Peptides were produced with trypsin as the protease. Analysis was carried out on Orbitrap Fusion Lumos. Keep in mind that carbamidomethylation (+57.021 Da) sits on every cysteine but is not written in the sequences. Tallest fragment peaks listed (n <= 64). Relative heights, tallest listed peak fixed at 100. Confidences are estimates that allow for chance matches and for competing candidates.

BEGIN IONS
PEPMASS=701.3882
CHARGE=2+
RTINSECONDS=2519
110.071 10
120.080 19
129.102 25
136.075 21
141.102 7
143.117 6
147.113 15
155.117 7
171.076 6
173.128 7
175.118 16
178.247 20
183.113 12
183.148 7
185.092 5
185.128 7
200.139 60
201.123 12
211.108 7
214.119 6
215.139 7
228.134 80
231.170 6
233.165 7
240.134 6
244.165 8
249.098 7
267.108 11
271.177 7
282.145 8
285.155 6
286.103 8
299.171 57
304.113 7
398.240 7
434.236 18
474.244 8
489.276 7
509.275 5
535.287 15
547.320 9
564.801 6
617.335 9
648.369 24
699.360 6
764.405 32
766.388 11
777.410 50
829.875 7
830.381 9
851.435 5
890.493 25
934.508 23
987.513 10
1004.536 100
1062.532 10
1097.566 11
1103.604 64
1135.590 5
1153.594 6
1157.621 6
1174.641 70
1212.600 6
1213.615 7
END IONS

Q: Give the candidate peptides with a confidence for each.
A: NLAVNLETISTAR
Match confidence: 0.99

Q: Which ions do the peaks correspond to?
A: y1 175.118; y4 434.236; y5 547.320; y6 648.369; y7 777.410; y8 890.493; y9 1004.536; y10 1103.604; y11 1174.641; b2 228.134; b3 299.171; b4 398.240; y9-NH3 987.513; y11-NH3 1157.621; b2-NH3 211.108; b3-NH3 282.145; a2 200.139; a3 271.177; int IS-CO 173.128; int IS-H2O 183.113; int LA 185.128; int IS 201.123; int VN 214.119; int TI 215.139; int AVN 285.155

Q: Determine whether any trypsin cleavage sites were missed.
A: None present.

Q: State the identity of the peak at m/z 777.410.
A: m/z 777.410 corresponds to y7, i.e. the last 7 residues (ETISTAR), charge 1+.

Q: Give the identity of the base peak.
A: mz=1004.536; ion=y9; description=the last 9 residues (NLETISTAR), charge 1+

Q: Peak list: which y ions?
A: y1, y4, y5, y6, y7, y8, y9, y10 and y11.